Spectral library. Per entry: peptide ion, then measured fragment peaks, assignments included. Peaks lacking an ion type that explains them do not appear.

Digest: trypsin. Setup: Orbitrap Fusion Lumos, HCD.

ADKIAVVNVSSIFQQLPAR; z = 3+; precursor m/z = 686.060
120.081/95.1 = imm(F);
175.119/53.0 = y1;
343.209/64.7 = y3;
406.241/12.2 = b8++;
456.294/26.7 = y4;
499.293/13.6 = b5;
584.354/45.1 = y5;
598.361/24.5 = b6;
697.430/27.6 = b7;
712.413/60.0 = y6;
811.472/36.5 = b8;
842.456/10.7 = y7-NH3;
859.483/100.0 = y7;
910.545/12.5 = b9;
972.583/15.0 = y8;
1059.598/27.5 = y9;
1066.589/13.6 = b11-H2O;
1129.600/15.2 = y10-NH3;
1146.629/34.8 = y10;
1147.624/39.3 = y10 M+1
Probability: 99%

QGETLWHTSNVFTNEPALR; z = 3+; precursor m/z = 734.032
110.072/34.4 = imm(H);
120.081/67.5 = imm(F);
159.092/54.4 = imm(W);
175.120/31.2 = y1;
186.088/14.9 = b2;
456.294/79.7 = y4;
512.239/13.3 = b5-NH3;
568.760/23.8 = b10-H2O++;
585.345/20.4 = y5;
618.300/18.9 = b11-H2O++;
618.794/15.4 = b11-NH3++;
697.336/22.7 = b6-H2O;
699.382/54.4 = y6;
728.030/15.0 = precursor-H2O+++;
783.406/16.7 = y7-NH3;
800.430/100.0 = y7;
836.410/17.8 = y14++;
947.499/80.2 = y8;
1046.560/15.8 = y9;
1137.503/44.3 = b10-NH3;
1236.566/29.3 = b11-NH3;
1247.640/17.2 = y11;
1348.695/19.5 = y12
Probability: 99%